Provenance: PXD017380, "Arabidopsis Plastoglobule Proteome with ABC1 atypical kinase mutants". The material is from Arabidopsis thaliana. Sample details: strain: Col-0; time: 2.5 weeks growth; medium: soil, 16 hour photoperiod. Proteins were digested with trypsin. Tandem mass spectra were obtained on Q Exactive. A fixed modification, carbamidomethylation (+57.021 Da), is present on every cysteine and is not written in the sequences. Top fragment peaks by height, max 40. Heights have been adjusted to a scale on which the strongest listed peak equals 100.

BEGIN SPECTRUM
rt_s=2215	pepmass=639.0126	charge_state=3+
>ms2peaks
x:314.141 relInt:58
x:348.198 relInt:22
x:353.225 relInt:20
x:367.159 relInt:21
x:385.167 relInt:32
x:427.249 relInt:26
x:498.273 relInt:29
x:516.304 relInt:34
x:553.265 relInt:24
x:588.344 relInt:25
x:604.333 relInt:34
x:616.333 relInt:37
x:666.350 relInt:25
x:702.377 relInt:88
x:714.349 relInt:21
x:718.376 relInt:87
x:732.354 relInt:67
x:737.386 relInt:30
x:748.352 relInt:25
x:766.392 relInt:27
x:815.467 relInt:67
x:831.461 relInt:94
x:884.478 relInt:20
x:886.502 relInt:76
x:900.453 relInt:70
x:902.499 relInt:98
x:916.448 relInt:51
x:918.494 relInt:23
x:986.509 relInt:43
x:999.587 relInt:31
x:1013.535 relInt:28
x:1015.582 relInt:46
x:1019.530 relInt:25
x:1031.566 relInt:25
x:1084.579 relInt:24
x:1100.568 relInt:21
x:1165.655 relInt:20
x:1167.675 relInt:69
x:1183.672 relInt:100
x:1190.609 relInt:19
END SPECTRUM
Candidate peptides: unknown
Precursor neutral mass: 1914.016 Da